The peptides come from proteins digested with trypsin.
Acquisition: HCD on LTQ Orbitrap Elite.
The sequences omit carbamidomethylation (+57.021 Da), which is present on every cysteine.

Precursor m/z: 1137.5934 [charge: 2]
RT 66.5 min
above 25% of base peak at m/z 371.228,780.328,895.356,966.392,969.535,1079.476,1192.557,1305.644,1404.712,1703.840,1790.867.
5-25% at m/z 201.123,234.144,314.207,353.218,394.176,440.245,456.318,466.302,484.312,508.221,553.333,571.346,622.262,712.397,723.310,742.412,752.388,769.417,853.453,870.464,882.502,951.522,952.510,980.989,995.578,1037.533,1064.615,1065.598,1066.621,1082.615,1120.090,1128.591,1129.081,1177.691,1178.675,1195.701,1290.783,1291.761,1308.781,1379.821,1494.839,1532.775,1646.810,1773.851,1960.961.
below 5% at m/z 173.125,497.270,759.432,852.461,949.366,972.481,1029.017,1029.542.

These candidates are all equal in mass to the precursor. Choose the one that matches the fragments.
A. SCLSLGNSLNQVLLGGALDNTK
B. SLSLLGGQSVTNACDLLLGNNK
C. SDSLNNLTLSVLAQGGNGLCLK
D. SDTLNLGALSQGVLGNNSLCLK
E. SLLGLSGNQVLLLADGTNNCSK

Choose E, SLLGLSGNQVLLLADGTNNCSK.

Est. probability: 0.99
Fragment matches:
173.125,a2+
201.123,b2+
234.144,y2+
314.207,b3+
353.218,b4-H2O+
371.228,b4+
394.176,y3+
456.318,a5+
466.302,b5-H2O+
484.312,b5+
508.221,y4+
553.333,b6-H2O+
571.346,b6+
622.262,y5+
723.310,y6+
742.412,b8+
780.328,y7+
852.461,b9-H2O+
870.464,b9+
895.356,y8+
949.366,y9-NH3+
951.522,b10-H2O+
952.510,b10-NH3+
966.392,y9+
969.535,b10+
972.481,y19-NH3++
980.989,y19++
1029.017,y20-NH3++
1037.533,y20++
1064.615,b11-H2O+
1065.598,b11-NH3+
1079.476,y10+
1082.615,b11+
1128.591,precursor-H2O++
1129.081,precursor-NH3++
1177.691,b12-H2O+
1178.675,b12-NH3+
1192.557,y11+
1195.701,b12+
1290.783,b13-H2O+
1291.761,b13-NH3+
1305.644,y12+
1308.781,b13+
1379.821,b14+
1404.712,y13+
1494.839,b15+
1532.775,y14+
1646.810,y15+
1703.840,y16+
1773.851,y17-NH3+
1790.867,y17+
1960.961,y19+